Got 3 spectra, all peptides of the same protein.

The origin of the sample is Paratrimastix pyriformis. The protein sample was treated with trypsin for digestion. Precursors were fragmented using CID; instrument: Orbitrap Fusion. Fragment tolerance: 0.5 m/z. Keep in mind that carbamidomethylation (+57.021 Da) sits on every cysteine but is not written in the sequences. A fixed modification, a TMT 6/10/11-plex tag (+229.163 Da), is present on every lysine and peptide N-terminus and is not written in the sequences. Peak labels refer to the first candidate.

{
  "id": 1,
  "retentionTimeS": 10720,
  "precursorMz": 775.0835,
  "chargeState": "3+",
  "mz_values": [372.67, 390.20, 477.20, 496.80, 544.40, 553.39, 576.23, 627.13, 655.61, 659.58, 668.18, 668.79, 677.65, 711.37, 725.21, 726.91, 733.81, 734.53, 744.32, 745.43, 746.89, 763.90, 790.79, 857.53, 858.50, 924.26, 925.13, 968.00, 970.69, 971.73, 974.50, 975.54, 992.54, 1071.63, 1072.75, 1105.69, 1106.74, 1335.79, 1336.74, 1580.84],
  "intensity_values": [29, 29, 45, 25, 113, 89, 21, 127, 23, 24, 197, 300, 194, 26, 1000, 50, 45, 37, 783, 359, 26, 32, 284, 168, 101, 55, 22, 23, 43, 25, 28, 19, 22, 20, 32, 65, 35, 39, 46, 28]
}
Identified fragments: y_4 at 390.20; y_5 at 477.20; y_8 at 744.32; y_8++ at 372.67; y_9 at 857.53; y_10 at 970.69; y_11 at 1071.63; b_6 at 992.54; b_7 at 1105.69; b_7++ at 553.39; b_8++ at 627.13; b_9++ at 677.65; b_10++ at 733.81; b_11++ at 790.79; b_14++ at 924.26; b_6-H2O at 974.50; b_9-H2O at 1335.79; b_9-H2O++ at 668.18; b_10-H2O++ at 725.21; y_8 13C at 745.43; y_9 13C at 858.50; y_10 13C at 971.73; b_6-H2O 13C at 975.54; b_7 13C at 1106.74
Rank 1: TICWDSLFTLIPAVSAGSR 99%

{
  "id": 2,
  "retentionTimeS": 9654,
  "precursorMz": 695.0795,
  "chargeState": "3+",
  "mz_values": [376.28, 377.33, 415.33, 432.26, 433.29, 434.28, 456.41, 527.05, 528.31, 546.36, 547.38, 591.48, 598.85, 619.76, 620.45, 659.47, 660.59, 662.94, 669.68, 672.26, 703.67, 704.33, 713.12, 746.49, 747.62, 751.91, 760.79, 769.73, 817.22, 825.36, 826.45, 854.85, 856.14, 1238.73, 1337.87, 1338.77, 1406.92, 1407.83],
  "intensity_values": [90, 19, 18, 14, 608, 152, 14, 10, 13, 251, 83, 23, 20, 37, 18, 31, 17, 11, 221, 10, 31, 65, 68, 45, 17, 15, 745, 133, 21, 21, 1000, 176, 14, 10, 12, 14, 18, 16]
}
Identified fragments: y_1 at 376.28; y_2 at 433.29; y_3 at 546.36; y_4 at 659.47; y_5 at 746.49; b_9++ at 591.48; b_10 at 1238.73; b_10++ at 619.76; b_11++ at 669.68; b_12++ at 713.12; b_13++ at 769.73; b_14++ at 826.45; b_15++ at 854.85; b_13-H2O++ at 760.79; b_14-H2O++ at 817.22; y_1 13C at 377.33; y_2 13C at 434.28; y_3 13C at 547.38; y_4 13C at 660.59; y_5 13C at 747.62
Rank 1: LLSFGTGFEGVSILGK 99%

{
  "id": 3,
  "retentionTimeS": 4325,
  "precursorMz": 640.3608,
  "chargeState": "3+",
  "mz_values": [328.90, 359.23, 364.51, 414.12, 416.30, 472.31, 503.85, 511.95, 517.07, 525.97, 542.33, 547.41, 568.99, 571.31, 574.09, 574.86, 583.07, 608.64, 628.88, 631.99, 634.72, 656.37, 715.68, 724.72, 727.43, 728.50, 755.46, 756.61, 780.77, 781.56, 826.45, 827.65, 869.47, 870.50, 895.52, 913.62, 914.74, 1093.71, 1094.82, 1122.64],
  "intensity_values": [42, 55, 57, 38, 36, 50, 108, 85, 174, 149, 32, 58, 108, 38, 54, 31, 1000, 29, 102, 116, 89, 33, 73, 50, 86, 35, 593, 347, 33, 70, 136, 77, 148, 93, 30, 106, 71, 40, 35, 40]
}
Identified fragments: y_3 at 359.23; y_4 at 472.31; y_5 at 571.31; y_7 at 755.46; y_8 at 869.47; y_9++ at 503.85; y_10 at 1093.71; y_10++ at 547.41; b_3 at 542.33; b_4 at 656.37; b_5 at 727.43; b_6 at 826.45; b_7 at 913.62; b_8++ at 525.97; b_9++ at 583.07; b_7-H2O at 895.52; b_8-H2O++ at 517.07; p-H2O+++ at 634.72; b_5 13C at 728.50; y_7 13C at 756.61; y_8 13C at 870.50; b_7 13C at 914.74
Rank 1: ALQNAVSHNPSVLPSR 99%

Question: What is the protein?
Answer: Uncharacterized protein (PAPYR_10654, A0ABQ8U5H4).